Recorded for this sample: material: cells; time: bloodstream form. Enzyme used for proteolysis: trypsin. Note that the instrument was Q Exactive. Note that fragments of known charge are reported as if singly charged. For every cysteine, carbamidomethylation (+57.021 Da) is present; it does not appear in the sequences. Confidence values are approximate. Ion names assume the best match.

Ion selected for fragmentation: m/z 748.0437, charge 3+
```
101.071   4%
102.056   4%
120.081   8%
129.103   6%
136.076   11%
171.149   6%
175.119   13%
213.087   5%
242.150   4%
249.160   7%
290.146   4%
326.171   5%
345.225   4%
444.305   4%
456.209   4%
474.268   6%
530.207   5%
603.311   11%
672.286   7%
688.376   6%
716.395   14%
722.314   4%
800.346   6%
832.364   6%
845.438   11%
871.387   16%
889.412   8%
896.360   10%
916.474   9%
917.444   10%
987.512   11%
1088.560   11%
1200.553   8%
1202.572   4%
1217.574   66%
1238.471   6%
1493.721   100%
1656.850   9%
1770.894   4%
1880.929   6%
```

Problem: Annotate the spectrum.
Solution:
y1 +R: 175.119
y3 +LG: 345.225
y4 +E: 474.268
y5 +E: 603.311
y6 +L: 716.395
y7 +E: 845.438
y8 +A: 916.474
y9 +A: 987.512
y10 +T: 1088.560
y15: 1656.850
y16 +N: 1770.894
y17-H2O: 1880.929
b2-H2O: 213.087
b3-H2O: 326.171
b8-NH3: 896.360
a1: 102.056
int(PDDK): 456.209
imm Q: 101.071

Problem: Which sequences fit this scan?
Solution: ETIQNPDDKLTAAELEELGR
Reliability: firm